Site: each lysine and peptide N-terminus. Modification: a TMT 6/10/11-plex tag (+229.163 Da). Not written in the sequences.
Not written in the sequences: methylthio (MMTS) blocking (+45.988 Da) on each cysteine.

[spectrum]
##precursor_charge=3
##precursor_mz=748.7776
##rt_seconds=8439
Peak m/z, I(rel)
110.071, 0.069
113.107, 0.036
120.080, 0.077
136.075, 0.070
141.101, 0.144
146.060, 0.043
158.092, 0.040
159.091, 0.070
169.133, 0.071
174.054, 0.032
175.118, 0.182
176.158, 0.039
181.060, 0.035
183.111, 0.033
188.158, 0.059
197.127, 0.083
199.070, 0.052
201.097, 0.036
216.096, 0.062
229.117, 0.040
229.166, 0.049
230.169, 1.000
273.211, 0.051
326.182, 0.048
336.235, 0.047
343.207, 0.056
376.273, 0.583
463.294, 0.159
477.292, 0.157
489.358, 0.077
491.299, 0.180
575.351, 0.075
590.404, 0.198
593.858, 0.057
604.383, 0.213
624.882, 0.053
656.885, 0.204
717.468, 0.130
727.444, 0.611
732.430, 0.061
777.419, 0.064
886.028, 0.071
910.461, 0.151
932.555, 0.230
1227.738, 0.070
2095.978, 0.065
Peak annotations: 230.169 is intact tag; 376.273 is y1; 491.299 is y2; 604.383 is y3; 656.885 is b8²⁺; 717.468 is y4; 727.444 is parent-CH4SO³⁺; 932.555 is y6; 1227.738 is y9
Ranked matches: {"M(+15.99)KGPEPVVSQIIDK": 0.90}
PTMs: oxidation on M1
Calculated monoisotopic mass: 2243.3168 Da
Residues the ladder does not order: M1-E5, P6-V8, S9-Q10

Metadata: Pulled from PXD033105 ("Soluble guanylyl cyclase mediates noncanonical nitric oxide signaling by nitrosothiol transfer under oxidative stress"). Organisms in this study: Mus musculus and Rattus norvegicus. Digestion of the proteins employed trypsin. Instrument: Q Exactive HF.